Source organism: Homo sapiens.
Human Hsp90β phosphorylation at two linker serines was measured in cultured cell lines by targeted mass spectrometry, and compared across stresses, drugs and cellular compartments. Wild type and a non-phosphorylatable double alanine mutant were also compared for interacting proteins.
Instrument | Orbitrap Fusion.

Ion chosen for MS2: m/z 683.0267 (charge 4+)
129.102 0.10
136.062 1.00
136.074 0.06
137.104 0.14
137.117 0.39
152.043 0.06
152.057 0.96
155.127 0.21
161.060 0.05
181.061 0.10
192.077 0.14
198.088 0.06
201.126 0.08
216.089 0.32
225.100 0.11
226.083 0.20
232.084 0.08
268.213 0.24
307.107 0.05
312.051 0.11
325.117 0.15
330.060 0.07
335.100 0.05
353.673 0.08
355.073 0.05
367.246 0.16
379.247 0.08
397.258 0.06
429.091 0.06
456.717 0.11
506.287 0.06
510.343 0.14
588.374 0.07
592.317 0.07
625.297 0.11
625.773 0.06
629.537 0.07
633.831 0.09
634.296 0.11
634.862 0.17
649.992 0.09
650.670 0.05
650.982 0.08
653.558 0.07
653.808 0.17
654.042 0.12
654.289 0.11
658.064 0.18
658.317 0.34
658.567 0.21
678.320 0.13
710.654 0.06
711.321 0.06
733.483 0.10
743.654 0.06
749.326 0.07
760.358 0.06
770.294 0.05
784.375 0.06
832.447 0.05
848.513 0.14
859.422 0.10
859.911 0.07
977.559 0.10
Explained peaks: -
Peptide candidates: no confident match
Precursor neutral mass: 2728.078 Da